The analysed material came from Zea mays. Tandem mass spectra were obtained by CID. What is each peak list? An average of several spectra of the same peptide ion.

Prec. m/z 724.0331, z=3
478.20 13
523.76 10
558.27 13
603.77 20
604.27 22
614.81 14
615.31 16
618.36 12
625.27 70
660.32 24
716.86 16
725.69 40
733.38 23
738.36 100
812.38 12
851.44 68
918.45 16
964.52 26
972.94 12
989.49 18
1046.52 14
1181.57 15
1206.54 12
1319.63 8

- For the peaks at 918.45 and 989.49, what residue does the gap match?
  The spacing comes out at 71.04. That corresponds to alanine (A), residue mass 71.04.

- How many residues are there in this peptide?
  The peptide has 20 residues.

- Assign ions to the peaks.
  [(478.20, "y4"), (625.27, "y5"), (738.36, "y6"), (851.44, "y7"), (964.52, "y8"), (1181.57, "y10"), (618.36, "b6"), (733.38, "b7"), (918.45, "b9"), (989.49, "b10"), (1046.52, "b11"), (523.76, "b11²⁺"), (1206.54, "b12"), (603.77, "b12²⁺"), (1319.63, "b13"), (660.32, "b13²⁺"), (716.86, "b14²⁺"), (604.27, "b12²⁺ 13C")]

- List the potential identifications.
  {"KFAGTLDQGAGC(cam)LIIFEDSK": "99%"}

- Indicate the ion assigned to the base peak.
  The ion y6 accounts for m/z 738.36: the last 6 residues (IFEDSK), charge 1+.

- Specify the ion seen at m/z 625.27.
  The signal at m/z 625.27 corresponds to y5, namely the last 5 residues (FEDSK), charge 1+.

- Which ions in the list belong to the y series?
  y4, y5, y6, y7, y8 and y10.